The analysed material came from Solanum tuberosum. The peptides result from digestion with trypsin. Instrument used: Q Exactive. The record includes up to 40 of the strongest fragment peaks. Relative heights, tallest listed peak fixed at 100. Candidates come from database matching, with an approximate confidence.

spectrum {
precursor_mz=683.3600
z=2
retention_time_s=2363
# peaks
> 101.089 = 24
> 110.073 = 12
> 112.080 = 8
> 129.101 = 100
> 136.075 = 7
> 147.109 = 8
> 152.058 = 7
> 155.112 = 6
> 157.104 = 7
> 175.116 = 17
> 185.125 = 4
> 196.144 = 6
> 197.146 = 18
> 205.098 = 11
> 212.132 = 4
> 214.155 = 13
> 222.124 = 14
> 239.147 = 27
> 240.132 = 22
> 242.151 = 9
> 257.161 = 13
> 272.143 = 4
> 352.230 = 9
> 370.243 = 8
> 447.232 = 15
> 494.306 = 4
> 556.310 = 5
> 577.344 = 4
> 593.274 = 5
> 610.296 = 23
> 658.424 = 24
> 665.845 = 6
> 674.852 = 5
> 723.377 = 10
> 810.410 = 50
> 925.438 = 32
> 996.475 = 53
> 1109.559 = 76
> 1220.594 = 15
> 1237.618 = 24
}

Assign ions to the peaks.
447.232 is y4, 610.296 is y5 +Y, 723.377 is y6 +L, 810.410 is y7 +S, 925.438 is y8 +D, 996.475 is y9 +A, 1109.559 is y10 +L, 1237.618 is y11 +Q, 257.161 is b2 +KQ, 370.243 is b3 +L, 556.310 is b5 +AD, 593.274 is y5-17, 1220.594 is y11-17, 240.132 is b2-17, 352.230 is b3-18, 674.852 is prec-17^2+, 214.155 is int QL-28, 242.151 is int QL, 136.075 is Imm-Y

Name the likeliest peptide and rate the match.
* KQLADSLYGTNR	0.99

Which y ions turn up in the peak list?
y4, y5, y6, y7, y8, y9, y10 and y11.

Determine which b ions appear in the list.
b2, b3 and b5.

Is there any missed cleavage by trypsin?
1 left uncut: after K1.